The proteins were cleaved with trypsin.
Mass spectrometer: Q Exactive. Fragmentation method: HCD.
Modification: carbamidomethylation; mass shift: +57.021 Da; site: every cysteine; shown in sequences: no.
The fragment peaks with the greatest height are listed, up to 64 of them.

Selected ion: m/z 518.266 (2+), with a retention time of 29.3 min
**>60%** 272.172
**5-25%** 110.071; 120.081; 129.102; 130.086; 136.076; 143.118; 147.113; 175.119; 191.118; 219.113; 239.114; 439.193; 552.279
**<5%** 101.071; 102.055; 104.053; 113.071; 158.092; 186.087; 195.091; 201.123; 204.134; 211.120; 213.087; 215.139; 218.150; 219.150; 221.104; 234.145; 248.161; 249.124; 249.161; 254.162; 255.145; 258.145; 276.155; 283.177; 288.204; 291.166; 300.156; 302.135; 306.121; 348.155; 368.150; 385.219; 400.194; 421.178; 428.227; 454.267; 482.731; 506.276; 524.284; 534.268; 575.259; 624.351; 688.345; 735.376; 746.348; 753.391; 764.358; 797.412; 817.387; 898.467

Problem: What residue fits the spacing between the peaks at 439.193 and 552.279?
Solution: The residue matching the gap of 113.086 is leucine or isoleucine (L/I), residue mass 113.084.

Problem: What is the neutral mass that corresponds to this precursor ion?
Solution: 1034.517 Da, i.e. (m/z − 1.00728) × 2.

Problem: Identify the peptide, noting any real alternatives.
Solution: HTEAIPDPR [99%]

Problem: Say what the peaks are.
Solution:
102.06 imm E
110.07 imm H
158.09 y1-NH3
175.12 y1
211.12 a2
213.09 internal PD
221.10 b2-H2O
239.11 b2
254.16 y2-H2O
255.15 y2-NH3
272.17 y2
302.14 internal TEA
439.19 b4
524.28 a5
534.27 b5-H2O
552.28 b5
746.35 b7-H2O
764.36 b7
797.41 y7
898.47 y8

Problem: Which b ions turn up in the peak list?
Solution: b2, b4, b5 and b7.

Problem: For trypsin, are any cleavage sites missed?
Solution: Missed sites: 0.